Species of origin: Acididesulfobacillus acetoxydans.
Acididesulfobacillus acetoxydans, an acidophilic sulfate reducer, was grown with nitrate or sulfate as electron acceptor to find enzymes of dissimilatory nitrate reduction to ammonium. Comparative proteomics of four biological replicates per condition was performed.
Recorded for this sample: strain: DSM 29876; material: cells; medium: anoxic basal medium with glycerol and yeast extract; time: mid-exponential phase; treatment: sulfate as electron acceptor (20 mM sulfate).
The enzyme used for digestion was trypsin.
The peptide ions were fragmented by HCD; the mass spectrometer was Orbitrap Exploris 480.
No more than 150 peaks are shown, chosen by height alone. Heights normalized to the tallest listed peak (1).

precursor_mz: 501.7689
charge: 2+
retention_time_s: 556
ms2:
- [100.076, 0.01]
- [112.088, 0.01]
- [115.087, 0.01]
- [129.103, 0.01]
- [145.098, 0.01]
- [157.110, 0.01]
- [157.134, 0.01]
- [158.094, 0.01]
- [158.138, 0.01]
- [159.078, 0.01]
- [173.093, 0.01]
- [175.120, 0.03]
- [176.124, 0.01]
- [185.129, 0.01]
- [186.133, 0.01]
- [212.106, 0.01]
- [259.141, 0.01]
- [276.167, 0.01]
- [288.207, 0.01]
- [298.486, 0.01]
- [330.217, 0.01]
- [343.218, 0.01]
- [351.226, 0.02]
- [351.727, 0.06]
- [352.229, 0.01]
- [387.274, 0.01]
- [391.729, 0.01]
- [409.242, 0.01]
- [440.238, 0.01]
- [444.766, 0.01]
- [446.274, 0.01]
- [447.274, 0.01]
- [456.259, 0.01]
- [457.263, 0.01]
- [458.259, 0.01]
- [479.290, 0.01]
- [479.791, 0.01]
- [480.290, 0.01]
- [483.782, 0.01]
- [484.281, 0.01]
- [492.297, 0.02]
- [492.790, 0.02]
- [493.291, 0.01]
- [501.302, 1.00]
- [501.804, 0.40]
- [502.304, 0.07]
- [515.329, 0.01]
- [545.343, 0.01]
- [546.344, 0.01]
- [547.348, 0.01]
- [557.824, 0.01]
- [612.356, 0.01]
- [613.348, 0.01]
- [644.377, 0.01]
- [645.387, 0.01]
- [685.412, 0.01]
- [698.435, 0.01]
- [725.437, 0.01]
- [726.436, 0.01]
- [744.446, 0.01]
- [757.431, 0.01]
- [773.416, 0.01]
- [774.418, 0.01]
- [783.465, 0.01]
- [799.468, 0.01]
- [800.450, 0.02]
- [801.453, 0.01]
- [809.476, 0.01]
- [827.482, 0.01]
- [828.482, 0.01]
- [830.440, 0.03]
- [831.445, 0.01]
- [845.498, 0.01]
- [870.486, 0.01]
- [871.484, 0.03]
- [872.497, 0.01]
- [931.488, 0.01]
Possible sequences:
- ATGEEQVIR - confident
Theoretical neutral mass: 1001.5142 Da; Backbone bonds with an ion: 8 of 8; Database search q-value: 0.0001; Protein match: MmgE/PrpD family (DEACI_1698, A0A8S0X7F0); Position in protein: 2-10
Labelled peaks: 112.088 = imm. R-NH3, 145.098 = a2, 157.110 = y1-H2O, 158.094 = y1-NH3, 173.093 = b2, 175.120 = y1, 176.124 = y1 13C, 212.106 = b3-H2O, 288.207 = y2, 387.274 = y3, 515.329 = y4, 644.377 = y5, 773.416 = y6, 774.418 = y6 13C, 830.440 = y7, 831.445 = y7 13C, 931.488 = y8
Another precursor seems to contribute: IADRVGITR/2 at m/z 500.80, with 185.129 = b2, 276.167 = y2, 446.274 = y4, 456.259 = b4, 545.343 = y5, 725.437 = b7